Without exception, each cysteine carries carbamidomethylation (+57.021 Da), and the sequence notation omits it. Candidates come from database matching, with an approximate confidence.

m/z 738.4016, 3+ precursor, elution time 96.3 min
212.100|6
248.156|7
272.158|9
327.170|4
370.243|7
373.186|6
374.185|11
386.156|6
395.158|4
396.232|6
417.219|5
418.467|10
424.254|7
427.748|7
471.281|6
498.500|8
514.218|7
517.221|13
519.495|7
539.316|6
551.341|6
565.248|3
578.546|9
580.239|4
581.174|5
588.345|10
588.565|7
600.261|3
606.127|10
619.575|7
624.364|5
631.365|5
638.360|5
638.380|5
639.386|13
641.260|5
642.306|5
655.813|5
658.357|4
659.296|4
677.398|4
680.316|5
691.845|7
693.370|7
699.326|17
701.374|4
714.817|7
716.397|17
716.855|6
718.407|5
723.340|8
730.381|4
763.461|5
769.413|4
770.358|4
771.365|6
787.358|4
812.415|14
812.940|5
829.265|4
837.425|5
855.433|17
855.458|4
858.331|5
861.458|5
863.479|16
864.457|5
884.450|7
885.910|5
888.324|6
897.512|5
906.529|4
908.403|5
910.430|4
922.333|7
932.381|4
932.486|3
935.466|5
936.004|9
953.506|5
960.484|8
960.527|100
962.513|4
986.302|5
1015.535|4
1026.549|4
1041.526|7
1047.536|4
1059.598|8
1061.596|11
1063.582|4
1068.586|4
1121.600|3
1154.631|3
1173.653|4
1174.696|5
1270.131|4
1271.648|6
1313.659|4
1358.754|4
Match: LASAPVVGCWLVPFQALTQR
Probability correct: 0.99
Lower-ranked matches: none found
PTMs: only the fixed ones
Monoisotopic mass: 2212.1827 Da
Intensity explained: 36%
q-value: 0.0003
Measured neutral mass: 2212.183 Da
Stretches of unproven order: L1-S3, P5-V6, G8-C9, A16-R20
Ion assignments:
272.16 → b3
373.19 → int PFQ
517.22 → int GCWL
539.32 → b6
588.35 → y5
638.38 → b7
658.36 → int PFQALT
677.40 → b8-H2O
699.33 → int PVVGCW
716.40 → y6
837.43 → b9-H2O
855.43 → b9
863.48 → y7
936.00 → y16(2+)
960.53 → y8
962.51 → y17-H2O(2+)
1041.53 → b10
1059.60 → y9
1358.75 → y11

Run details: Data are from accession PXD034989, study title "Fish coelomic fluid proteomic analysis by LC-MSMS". Protein digestion was performed with trypsin. The instrument in this experiment was timsTOF Pro.